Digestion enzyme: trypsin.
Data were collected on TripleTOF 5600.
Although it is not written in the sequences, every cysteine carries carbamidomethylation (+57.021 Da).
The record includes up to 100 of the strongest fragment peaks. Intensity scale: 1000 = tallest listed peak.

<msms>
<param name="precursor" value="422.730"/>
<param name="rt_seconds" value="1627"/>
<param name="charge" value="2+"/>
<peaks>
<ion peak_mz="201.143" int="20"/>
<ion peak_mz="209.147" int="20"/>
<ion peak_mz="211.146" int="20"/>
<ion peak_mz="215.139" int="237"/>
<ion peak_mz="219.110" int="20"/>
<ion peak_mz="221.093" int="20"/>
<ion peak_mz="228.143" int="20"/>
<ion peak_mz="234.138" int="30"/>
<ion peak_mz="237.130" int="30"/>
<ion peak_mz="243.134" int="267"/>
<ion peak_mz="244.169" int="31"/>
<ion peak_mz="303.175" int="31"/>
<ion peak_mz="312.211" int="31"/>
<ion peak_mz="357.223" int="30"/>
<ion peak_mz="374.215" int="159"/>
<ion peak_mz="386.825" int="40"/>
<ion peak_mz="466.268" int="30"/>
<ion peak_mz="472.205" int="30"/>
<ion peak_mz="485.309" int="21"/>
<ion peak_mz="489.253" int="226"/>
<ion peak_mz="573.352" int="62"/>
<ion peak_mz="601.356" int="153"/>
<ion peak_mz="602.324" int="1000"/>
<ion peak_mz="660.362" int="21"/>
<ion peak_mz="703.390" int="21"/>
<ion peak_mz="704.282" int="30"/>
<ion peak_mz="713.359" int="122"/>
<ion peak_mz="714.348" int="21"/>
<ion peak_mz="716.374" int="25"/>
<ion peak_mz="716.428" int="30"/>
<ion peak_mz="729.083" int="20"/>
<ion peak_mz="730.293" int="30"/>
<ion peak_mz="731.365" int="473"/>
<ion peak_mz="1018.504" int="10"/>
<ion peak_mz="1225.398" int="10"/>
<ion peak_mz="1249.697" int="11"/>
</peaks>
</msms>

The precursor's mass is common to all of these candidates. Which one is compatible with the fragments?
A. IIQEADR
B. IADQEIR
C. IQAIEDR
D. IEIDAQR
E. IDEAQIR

Which one? D, IEIDAQR.

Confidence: 0.85
Fragment ions: 215.139 is a2 | 243.134 is b2 | 303.175 is y2 | 374.215 is y3 | 602.324 is y5 | 713.359 is y6-18 | 714.348 is y6-17 | 731.365 is y6